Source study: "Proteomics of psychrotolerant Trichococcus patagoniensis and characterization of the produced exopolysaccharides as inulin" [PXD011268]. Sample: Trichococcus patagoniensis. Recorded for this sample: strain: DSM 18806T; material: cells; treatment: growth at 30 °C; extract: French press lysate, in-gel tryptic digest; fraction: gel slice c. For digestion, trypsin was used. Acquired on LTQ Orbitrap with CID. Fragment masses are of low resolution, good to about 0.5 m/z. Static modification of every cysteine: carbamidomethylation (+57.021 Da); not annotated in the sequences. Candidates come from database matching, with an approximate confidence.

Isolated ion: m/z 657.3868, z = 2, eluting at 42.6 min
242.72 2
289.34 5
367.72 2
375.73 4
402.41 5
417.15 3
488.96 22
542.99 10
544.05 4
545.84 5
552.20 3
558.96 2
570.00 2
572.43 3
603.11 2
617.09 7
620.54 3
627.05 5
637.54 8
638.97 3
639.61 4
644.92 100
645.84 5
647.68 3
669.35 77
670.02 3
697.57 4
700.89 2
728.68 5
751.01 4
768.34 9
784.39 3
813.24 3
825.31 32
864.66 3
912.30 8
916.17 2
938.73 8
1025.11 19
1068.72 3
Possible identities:
1. DIFIGVPAVINR, 0.99
Formula: C61H100N16O16
Calculated mass: 1312.7503 Da
Share of listed intensity explained: 72%
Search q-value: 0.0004
Source protein: L-lactate dehydrogenase (ldh, A0A2T5IPC0)
Position in protein: 272-283
Taxon: Trichococcus patagoniensis
Annotation: 488.96 -> b4 | 542.99 -> y10++ | 627.05 -> b6-H2O | 644.92 -> b6 | 645.84 -> b6 isotope | 669.35 -> y6 | 768.34 -> y7 | 813.24 -> b8 | 825.31 -> y8 | 912.30 -> b9 | 1025.11 -> b10